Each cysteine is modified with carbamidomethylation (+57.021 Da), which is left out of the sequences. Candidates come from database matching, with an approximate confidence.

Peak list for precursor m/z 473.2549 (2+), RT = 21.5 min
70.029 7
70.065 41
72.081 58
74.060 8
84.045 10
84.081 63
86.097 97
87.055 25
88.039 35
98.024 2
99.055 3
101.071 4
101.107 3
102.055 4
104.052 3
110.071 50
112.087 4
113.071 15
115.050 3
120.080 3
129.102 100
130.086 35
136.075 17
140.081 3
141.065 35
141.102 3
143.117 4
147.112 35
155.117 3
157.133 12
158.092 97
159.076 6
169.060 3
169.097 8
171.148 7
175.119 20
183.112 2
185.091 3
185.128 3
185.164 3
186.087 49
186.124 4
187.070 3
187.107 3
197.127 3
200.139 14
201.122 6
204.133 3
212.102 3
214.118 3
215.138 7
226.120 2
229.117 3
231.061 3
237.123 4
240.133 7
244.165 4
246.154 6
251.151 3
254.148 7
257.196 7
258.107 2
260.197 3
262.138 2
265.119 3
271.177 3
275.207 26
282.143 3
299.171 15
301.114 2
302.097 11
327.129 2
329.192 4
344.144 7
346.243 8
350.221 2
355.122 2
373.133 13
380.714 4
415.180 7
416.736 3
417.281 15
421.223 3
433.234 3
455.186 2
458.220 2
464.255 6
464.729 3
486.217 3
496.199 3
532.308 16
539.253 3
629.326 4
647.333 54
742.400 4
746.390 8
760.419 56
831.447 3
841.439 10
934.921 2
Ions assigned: 147.112 (y1) | 275.207 (y2) | 346.243 (y3) | 417.281 (y4) | 532.308 (y5) | 647.333 (y6) | 760.419 (y7) | 380.714 (y7++) | 831.447 (y8) | 186.087 (b2) | 299.171 (b3) | 129.102 (y1-H2O) | 130.086 (y1-NH3) | 257.196 (y2-H2O) | 629.326 (y6-H2O) | 742.400 (y7-H2O) | 169.060 (b2-NH3) | 282.143 (b3-NH3) | 87.055 (a1) | 158.092 (a2) | 271.177 (a3) | 157.133 (internal AL-CO) | 159.076 (internal DA-CO) | 185.128 (internal AL) | 187.070 (internal DA) | 200.139 (internal AK) | 201.122 (internal LD-CO) | 229.117 (internal LD) | 231.061 (internal DD) | 258.107 (internal DAA) | 302.097 (internal DDA) | 344.144 (internal LDD) | 373.133 (internal DDAA) | 415.180 (internal ALDD) | 84.081 (imm(K-NH3)) | 86.097 (imm(L/I)) | 88.039 (imm(D)) | 101.107 (imm(K))
Top candidate: NALDDAAKK
Assignment confidence: secure, 99%
Elemental formula: C39H68N12O15 | Theoretical neutral mass: 944.4927 Da | Explained intensity: 65% | Bond coverage: 8 of 8 | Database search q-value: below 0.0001 | Protein match: Signal peptidase complex subunit 2 (MEDL_27263, A0A8S3RX54) | Location: 23-31 | Neutral mass: 944.495 Da

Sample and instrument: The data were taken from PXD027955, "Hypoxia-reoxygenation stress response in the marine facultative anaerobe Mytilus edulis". Species sampled: Mytilus edulis. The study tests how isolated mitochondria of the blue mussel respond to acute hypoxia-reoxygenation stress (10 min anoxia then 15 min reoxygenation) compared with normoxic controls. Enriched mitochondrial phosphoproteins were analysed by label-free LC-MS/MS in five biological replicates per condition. The protease here was trypsin. For these measurements the instrument was Q Exactive.